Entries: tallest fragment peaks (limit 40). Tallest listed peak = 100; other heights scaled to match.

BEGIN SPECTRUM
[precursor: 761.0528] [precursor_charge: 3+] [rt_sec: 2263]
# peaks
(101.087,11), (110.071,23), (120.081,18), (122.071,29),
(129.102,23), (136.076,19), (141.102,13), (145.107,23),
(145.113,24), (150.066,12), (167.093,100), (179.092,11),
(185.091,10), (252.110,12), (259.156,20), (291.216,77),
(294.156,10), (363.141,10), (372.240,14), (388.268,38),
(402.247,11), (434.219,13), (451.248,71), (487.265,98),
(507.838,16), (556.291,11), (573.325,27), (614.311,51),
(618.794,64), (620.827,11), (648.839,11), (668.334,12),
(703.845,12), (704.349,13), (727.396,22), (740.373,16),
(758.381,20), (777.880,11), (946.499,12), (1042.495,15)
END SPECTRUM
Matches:
* [iTRAQ4plex]-NLDSTTVAVH[Carbamidomethyl]GEEIYC[Carbamidomethyl]K[iTRAQ4plex] (90%)
Modified residues: an iTRAQ 4-plex tag on the N-terminus, carbamidomethylation on H10, carbamidomethylation on C16 and an iTRAQ 4-plex tag on K17; Chemical formula: C92[13C]6H157N25[15N]2O33S; Monoisotopic mass: 2280.1300 Da; Precursor mass error: +2.9 ppm; Intensity explained: 60%; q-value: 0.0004; From protein: Cysteine and glycine-rich protein 1 (CSRP1, P21291); Precursor neutral mass: 2280.137 Da; Residues whose order the peaks leave open: S4-V7
Peaks accounted for:
110.071 → imm(H)
136.076 → imm(Y)
252.110 → internal H[Carbamidomethyl]G
259.156 → b1
291.216 → y1
294.156 → internal VH[Carbamidomethyl]
372.240 → b2
434.219 → y2-NH3
451.248 → y2
487.265 → b3
556.291 → b4-H2O
614.311 → y3
618.794 → y8++
648.839 → b11++
668.334 → y9++
703.845 → y10++
704.349 → b12-H2O++
727.396 → y4
758.381 → b6-H2O
777.880 → b13++
946.499 → b8
1042.495 → y7

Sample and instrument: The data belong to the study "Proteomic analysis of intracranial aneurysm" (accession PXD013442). Sampled organism(s): Homo sapiens. The proteins underwent trypsin digestion. The instrument in this experiment was LTQ Orbitrap; ions were fragmented by HCD.